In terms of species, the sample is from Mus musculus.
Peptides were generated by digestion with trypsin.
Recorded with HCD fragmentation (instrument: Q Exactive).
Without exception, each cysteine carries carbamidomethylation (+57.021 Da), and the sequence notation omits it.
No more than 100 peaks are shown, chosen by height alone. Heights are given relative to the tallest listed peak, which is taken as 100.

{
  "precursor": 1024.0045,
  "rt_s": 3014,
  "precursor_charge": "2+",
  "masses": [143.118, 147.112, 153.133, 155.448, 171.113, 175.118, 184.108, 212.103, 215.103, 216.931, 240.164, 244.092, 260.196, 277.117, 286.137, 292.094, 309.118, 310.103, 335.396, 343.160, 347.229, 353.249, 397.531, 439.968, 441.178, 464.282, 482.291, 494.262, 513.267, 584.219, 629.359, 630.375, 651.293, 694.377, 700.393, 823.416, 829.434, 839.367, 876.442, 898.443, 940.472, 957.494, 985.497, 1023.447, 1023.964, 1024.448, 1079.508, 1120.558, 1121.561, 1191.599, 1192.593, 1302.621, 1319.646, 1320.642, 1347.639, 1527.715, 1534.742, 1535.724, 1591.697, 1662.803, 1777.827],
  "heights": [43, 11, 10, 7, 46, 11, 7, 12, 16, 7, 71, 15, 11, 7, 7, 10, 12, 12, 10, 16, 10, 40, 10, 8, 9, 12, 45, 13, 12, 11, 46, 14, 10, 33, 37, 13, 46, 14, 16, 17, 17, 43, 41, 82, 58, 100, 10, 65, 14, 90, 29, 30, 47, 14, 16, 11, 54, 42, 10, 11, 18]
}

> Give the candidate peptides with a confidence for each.
1. GIVDQSQQAYQEAFEISK[+6.0201] (prob. 99%)

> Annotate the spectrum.
153.133  y1
240.164  y2
353.249  y3
482.291  y4
629.359  y5
700.393  y6
829.434  y7
957.494  y8
1120.558  y9
1191.599  y10
1319.646  y11
1534.742  y13
1662.803  y14
1777.827  y15
171.113  b2
513.267  b5
464.282  y4-H2O
940.472  y8-NH3
1302.621  y11-NH3
143.118  a2
215.103  internal VD
244.092  internal DQ
277.117  internal FE
343.160  internal VDQ
1121.561  y9 M+1
1192.593  y10 M+1
1320.642  y11 M+1

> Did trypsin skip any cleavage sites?
There are none.

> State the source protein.
14-3-3 protein zeta/delta (Ywhaz, P63101), residues 140 to 157.